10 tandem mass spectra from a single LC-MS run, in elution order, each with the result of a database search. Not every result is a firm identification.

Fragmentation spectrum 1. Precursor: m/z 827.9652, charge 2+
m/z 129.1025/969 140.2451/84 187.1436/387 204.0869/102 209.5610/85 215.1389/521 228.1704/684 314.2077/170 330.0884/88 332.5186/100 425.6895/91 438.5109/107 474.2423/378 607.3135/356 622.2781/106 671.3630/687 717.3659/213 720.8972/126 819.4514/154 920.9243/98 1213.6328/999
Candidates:
1) TIVKPVKGDKN(deam)GNQR | 0.90
Modifications: deamidation on N11 | Chemical formula: C70H123N23O23 | Source protein: Large ribosomal subunit protein eL6 (TRIADDRAFT_37142, B3RMU2)
Fragment assignments:
187.1436	a2
215.1389	b2
228.1704	internal VK
314.2077	b3
474.2423	y4
607.3135	y11²⁺
671.3630	y12²⁺
717.3659	y6
720.8972	y13²⁺
819.4514	precursor-NH3²⁺
1213.6328	y11

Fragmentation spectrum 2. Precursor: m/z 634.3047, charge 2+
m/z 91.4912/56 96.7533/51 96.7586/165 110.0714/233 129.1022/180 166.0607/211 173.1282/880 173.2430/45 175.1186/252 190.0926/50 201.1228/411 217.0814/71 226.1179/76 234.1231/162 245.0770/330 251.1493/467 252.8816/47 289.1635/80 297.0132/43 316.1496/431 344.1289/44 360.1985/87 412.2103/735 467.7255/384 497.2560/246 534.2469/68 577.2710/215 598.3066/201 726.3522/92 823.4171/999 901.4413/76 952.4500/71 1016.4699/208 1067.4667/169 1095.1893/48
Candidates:
1) SLDEPQTHANR | 0.99
Modifications: none | Chemical formula: C51H82N18O20 | Source protein: Hsp90 (TRIADDRAFT_57068, B3S0J1)
Fragment assignments:
110.0714	imm H
173.1282	a2
175.1186	y1
201.1228	b2
217.0814	internal DE-CO
226.1179	internal PQ
245.0770	internal DE
289.1635	y2
316.1496	b3
360.1985	y3
412.2103	y7²⁺
467.7255	y8-H2O²⁺
497.2560	y4
534.2469	y9²⁺
598.3066	y5
726.3522	y6
823.4171	y7
952.4500	y8

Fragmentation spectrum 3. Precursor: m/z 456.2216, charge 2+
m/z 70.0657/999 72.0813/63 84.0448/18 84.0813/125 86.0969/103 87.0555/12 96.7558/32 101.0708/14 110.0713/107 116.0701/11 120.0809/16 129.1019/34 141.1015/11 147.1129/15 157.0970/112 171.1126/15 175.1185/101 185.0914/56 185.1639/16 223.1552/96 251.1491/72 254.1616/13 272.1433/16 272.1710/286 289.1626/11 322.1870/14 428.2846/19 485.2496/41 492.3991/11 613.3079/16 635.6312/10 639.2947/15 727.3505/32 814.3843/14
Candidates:
1) PSNQYFR | 0.95
Modifications: none | Chemical formula: C41H58N12O12 | Source protein: Aminopeptidase (TRIADDRAFT_63531, B3RHX6)
Fragment assignments:
70.0657	imm P
84.0448	imm Q-NH3
87.0555	imm N
101.0708	imm Q
120.0809	imm F
157.0970	a2
175.1185	y1
185.0914	b2
322.1870	y2
485.2496	y3
613.3079	y4
727.3505	y5
814.3843	y6

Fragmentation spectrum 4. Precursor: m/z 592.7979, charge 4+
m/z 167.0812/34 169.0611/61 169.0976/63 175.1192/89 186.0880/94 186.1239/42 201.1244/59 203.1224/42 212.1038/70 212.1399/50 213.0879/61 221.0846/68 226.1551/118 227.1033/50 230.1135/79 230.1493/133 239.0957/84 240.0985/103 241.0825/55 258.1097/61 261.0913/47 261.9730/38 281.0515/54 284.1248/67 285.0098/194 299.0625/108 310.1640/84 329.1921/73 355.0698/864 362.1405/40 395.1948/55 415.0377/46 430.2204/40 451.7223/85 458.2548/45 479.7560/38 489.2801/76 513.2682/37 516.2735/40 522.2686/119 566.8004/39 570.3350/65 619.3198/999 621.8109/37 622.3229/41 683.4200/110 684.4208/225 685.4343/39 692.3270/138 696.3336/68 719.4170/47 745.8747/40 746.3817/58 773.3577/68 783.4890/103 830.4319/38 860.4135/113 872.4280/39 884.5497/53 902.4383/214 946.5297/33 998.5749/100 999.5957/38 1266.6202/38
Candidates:
1) QEPKPEPAVMETKPADPPSYR selected as M+1 | 0.90
Modifications: none | Chemical formula: C104H163N27O34S | Source protein: Secretory carrier-associated membrane protein (TRIADDRAFT_54284, B3RRL4)
Fragment assignments:
175.1192	y1
230.1135	a2
240.0985	b2-H2O
241.0825	b2-NH3
258.1097	b2
284.1248	internal PAD
310.1640	y5²⁺
362.1405	internal MET
395.1948	b7-NH3²⁺
430.2204	b8-H2O²⁺
451.7223	y8²⁺
479.7560	b9-H2O²⁺
522.2686	y4
619.3198	y5
621.8109	y11-H2O²⁺
692.3270	b6-NH3
696.3336	y12²⁺
745.8747	y13²⁺
746.3817	y13²⁺+i
860.4135	b8-NH3
902.4383	y8

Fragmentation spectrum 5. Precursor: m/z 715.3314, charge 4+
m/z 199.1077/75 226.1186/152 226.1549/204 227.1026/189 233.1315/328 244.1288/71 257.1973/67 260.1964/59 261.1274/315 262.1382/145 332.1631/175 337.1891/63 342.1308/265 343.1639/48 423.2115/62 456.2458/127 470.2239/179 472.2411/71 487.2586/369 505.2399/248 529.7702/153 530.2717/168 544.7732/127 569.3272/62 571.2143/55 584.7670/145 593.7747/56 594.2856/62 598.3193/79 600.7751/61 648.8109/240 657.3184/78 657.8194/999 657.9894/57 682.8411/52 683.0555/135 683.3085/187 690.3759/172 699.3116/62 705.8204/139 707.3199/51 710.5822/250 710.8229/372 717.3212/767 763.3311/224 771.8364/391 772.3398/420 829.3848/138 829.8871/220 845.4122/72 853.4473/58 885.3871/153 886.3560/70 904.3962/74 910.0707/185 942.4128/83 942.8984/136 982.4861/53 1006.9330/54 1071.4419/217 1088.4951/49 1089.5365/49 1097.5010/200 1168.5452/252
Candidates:
1) KPEDWDDNAKIDDPEDKKPDGWDK selected as M+2 | 0.99
Modifications: none | Chemical formula: C124H182N32O46 | Source protein: Calreticulin (TRIADDRAFT_63359, B3S3X6)
Fragment assignments:
226.1549	b2
227.1026	b4-NH3²⁺
244.1288	y2-H2O
257.1973	internal KK
262.1382	y2
337.1891	b3-H2O
342.1308	internal PED
423.2115	y7²⁺
470.2239	b4
472.2411	internal KIDD
487.2586	y8²⁺
505.2399	y4
544.7732	y9²⁺
571.2143	internal PDGWD
598.3193	internal PEDKK
600.7751	y10-NH3²⁺
648.8109	y11-H2O²⁺
657.8194	y11²⁺
699.3116	y6-H2O
705.8204	b12-NH3²⁺
717.3212	y6
763.3311	b13-NH3²⁺
771.8364	b13²⁺
772.3398	b13²⁺+i
829.3848	y14²⁺
829.8871	y14²⁺+i
845.4122	y7
886.3560	b7
910.0707	y23³⁺
1071.4419	b9

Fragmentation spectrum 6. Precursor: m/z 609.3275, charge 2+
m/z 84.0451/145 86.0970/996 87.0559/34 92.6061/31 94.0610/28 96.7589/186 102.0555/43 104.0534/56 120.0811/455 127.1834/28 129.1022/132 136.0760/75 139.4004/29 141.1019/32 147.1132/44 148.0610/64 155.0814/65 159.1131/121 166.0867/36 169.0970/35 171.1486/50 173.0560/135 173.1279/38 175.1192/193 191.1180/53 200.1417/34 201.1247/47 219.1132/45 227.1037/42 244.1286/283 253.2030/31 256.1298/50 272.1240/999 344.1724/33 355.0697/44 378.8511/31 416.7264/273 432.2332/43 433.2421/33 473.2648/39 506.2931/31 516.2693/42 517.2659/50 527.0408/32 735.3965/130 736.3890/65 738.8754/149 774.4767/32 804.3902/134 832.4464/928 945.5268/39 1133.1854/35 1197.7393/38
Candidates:
1) DGVLPGFVAWR selected as M+1 | 0.99
Modifications: none | Chemical formula: C58H85N15O14 | Source protein: Alanine--tRNA ligase (TRIADDRAFT_23916, B3RVT0)
Fragment assignments:
86.0970	imm L/I
120.0811	imm F
155.0814	internal PG
173.0560	b2
175.1192	y1
244.1286	a3
272.1240	b3
344.1724	y2-NH3
416.7264	y7²⁺
432.2332	y3
473.2648	y8²⁺
735.3965	y6
832.4464	y7
945.5268	y8

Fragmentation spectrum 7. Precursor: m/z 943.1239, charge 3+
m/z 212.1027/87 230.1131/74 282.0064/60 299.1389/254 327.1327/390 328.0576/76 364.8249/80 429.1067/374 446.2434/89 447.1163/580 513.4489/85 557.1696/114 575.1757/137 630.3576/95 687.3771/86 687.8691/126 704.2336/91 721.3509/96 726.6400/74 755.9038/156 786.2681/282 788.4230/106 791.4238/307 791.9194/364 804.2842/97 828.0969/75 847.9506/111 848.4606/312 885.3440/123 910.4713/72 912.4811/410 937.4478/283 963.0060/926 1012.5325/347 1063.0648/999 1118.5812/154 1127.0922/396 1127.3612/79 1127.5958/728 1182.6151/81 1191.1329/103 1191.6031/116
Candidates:
1) C(pyrocam)SDTQQTVTEIAHDRETLTVLPSSR | 0.40
2) none of these | 0.60
Fragment assignments:
212.1027	internal TQ-H2O
230.1131	internal TQ
328.0576	b3-H2O
429.1067	b4-H2O
446.2434	y4
447.1163	b4
557.1696	b5-H2O
575.1757	b5
687.3771	y12²⁺
755.9038	y13²⁺
786.2681	b7-H2O
791.4238	y14²⁺
791.9194	y14²⁺+i
804.2842	b7
828.0969	y22³⁺
847.9506	y15²⁺
885.3440	b8-H2O
912.4811	y16²⁺
937.4478	precursor-NH3³⁺
963.0060	y17²⁺
1012.5325	y18²⁺
1063.0648	y19²⁺
1118.5812	y20-NH3²⁺
1127.0922	y20²⁺
1127.5958	y20²⁺+i
1182.6151	y21-NH3²⁺
1191.1329	y21²⁺

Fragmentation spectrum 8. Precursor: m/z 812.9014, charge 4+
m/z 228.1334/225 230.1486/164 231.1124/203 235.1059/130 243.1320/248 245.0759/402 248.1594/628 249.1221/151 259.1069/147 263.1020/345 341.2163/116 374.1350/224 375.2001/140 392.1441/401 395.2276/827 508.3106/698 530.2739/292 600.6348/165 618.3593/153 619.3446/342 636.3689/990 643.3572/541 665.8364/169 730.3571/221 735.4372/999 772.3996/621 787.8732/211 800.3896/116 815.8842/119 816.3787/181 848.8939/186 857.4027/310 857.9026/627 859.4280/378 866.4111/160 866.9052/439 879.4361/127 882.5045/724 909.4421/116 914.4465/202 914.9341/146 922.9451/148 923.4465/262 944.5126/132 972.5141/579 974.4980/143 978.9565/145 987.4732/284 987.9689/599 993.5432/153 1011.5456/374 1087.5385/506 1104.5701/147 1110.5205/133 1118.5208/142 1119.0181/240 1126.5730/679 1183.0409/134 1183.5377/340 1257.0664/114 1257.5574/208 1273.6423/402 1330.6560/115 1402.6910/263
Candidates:
1) LREMIESIDKDEN(deam)GTIEFDEFVQLFTK selected as M+1 | 0.90
Modifications: deamidation on N13 | Chemical formula: C144H223N33O50S | Source protein: Fimbrin (TRIADDRAFT_59479, B3S5U5)
Fragment assignments:
228.1334	internal VQ
230.1486	y2-H2O
231.1124	internal FT-H2O
235.1059	internal FD-CO
243.1320	internal IE
245.0759	internal DE
248.1594	y2
249.1221	internal FT
263.1020	internal FD
341.2163	internal VQL
374.1350	internal EFD-H2O
375.2001	internal FVQ
392.1441	internal EFD
395.2276	y3
508.3106	y4
530.2739	b4
618.3593	y5-H2O
619.3446	y5-NH3
636.3689	y5
643.3572	b5
665.8364	b11²⁺
730.3571	b12²⁺
735.4372	y6
772.3996	b6
787.8732	b13²⁺
800.3896	y13-NH3²⁺
816.3787	b14²⁺
857.9026	b15-H2O²⁺
859.4280	b7
866.9052	b15²⁺
882.5045	y7
914.4465	b16-H2O²⁺
914.9341	b16-NH3²⁺
923.4465	b16²⁺
972.5141	b8
978.9565	b17-H2O²⁺
987.9689	b17²⁺
993.5432	y8-H2O
1011.5456	y8
1087.5385	b9
1119.0181	b19²⁺
1126.5730	y9
1183.5377	b20²⁺
1257.0664	b21²⁺
1257.5574	b21²⁺+i
1273.6423	y10
1330.6560	b11
1402.6910	y11

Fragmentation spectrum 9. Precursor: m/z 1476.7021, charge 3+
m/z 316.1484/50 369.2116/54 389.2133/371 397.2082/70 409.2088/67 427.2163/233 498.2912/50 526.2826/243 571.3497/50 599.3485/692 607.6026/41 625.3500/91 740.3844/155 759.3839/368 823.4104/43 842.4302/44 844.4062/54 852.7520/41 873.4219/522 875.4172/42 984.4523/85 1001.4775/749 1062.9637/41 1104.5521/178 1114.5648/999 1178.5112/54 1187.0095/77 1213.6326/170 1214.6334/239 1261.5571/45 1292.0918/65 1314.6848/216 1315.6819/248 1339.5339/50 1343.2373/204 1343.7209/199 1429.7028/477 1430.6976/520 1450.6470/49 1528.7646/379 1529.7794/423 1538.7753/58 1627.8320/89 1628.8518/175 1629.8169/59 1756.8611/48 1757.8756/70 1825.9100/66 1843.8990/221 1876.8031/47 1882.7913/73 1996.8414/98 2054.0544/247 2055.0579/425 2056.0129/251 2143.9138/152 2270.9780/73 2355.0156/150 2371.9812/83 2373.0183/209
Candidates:
1) FLGPEIYFHPEFC(cam)N(deam)EDFQTPISEVVDTVIQNC(cam)PIDVR selected as M+2 | 0.65
2) FLGPEIYFHPEFC(cam)NEDFQTPISEVVDTVIQNC(cam)PIDVR selected as M+3 | 0.20
Source protein: Actin-related protein 3 (TRIADDRAFT_22766, B3RR76)
Fragment assignments (top candidate):
316.1484	internal SEV
389.2133	y3
397.2082	internal LGPE
427.2163	internal PISE
526.2826	internal PISEV
599.3485	y5
625.3500	internal PISEVV
759.3839	y6
873.4219	y7
984.4523	y8-NH3
1001.4775	y8
1104.5521	b9
1114.5648	y9
1178.5112	b19-NH3²⁺
1187.0095	b19²⁺
1213.6326	y10
1214.6334	y10+i
1292.0918	b21²⁺
1314.6848	y11
1315.6819	y11+i
1429.7028	y12
1430.6976	y12+i
1528.7646	y13
1529.7794	y13+i
1627.8320	y14
1756.8611	y15
1757.8756	y15+i
1825.9100	y16-H2O
1843.8990	y16
1996.8414	b16
2054.0544	y18
2055.0579	y18+i
2143.9138	b17
2355.0156	b19-H2O
2373.0183	b19

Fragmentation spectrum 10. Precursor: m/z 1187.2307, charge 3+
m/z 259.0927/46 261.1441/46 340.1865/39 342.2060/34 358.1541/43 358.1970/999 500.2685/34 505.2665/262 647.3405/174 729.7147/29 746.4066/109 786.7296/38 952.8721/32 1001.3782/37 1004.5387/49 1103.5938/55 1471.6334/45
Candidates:
1) YEEEEKNTEDDYVEEVIEVLVKEELFPIE selected as M+1 | 0.55
2) none of these | 0.45
Fragment assignments:
259.0927	internal EE
261.1441	y2
340.1865	y3-H2O
358.1970	y3
500.2685	internal KEEL
505.2665	y4
1004.5387	y8
1103.5938	y9

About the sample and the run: Derived from Trichoplax sp. H2. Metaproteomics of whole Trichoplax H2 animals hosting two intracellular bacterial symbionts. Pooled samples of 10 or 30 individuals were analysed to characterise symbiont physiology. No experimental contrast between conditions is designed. Experimental condition: material: whole animals. The digestion used trypsin. The measurements used Q Exactive as the mass spectrometer and HCD for fragmentation.